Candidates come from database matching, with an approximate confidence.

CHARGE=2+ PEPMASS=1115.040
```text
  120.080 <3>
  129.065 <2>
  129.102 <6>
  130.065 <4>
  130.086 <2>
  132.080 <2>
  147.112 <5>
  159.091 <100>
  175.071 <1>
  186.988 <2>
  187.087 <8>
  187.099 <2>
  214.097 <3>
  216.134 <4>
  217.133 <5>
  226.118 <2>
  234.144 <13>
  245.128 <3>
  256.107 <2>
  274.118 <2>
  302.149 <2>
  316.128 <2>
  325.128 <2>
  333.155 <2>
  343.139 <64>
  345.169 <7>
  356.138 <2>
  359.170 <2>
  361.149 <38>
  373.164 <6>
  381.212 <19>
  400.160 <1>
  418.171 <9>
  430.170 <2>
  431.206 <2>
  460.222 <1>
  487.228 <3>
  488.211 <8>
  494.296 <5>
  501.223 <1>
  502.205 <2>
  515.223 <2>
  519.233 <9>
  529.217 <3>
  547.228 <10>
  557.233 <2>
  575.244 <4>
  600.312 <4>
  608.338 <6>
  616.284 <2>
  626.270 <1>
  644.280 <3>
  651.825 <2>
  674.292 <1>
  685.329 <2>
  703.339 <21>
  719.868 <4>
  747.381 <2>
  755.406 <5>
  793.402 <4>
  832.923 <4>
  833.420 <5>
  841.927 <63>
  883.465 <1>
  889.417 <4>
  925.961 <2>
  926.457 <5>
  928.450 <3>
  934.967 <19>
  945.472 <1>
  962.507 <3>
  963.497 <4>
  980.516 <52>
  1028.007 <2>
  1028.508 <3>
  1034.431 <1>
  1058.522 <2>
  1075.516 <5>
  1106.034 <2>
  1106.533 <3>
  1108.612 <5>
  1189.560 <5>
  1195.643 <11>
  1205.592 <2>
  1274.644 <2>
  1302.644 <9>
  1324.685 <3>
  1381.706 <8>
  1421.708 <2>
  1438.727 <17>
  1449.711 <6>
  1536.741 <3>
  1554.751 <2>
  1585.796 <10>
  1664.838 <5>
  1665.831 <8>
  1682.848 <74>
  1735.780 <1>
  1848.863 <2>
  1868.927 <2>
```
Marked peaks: y1 at 147.112, y2 at 234.144, y3 at 381.212, y4 at 494.296, y5 at 608.338, y6 at 755.406, y7 at 883.465, y8 at 980.516, y9 at 1108.612, y10 at 1195.643, y11 at 1324.685, y12 at 1381.706, y13 at 1438.727, y13^2 at 719.868, y14 at 1585.796, y14^2 at 793.402, y15 at 1682.848, y15^2 at 841.927, y16 at 1868.927, y16^2 at 934.967, y17^2 at 1028.007, b2 at 175.071, b3 at 361.149, b4 at 547.228, b5 at 644.280, b9 at 1034.431, b15 at 1735.780, b16 at 1848.863, y1-18 at 129.102, y1-17 at 130.086, y2-18 at 216.134, y8-18 at 962.507, y8-17 at 963.497, y13-17 at 1421.708, y15-18 at 1664.838, y15-17 at 1665.831, y15-18^2 at 832.923, y15-17^2 at 833.420, y16-18^2 at 925.961, y16-17^2 at 926.457, b3-18 at 343.139, b4-18 at 529.217, b5-18 at 626.270, b11-18^2 at 616.284, a3 at 333.155, a4 at 519.233, p-18^2 at 1106.034, p-17^2 at 1106.533, PF-28 internal at 217.133, PQ internal at 226.118, PF internal at 245.128, SW-18 internal at 256.107, SW internal at 274.118, PFG internal at 302.149, WW-28 internal at 345.169, PFGG internal at 359.170, WW internal at 373.164, WPF internal at 431.206, PQFN internal at 487.228, PFGGE internal at 488.211, PFGGES internal at 575.244, PQFNI internal at 600.312, PQFNIF internal at 747.381, F immonium at 120.080, W immonium at 159.091, y17^2 13C at 1028.508
Candidate: SSWWPFGGESKPQFNIFSK - 0.99
Mods: none
Molecular formula: C107H145N25O28
Calculated monoisotopic mass: 2228.0691 Da
Explained intensity: 85%
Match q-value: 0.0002
Neutral mass: 2228.065 Da

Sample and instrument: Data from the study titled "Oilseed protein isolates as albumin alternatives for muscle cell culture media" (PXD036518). enzyme=trypsin. Instrument: Orbitrap Exploris 480, HCD.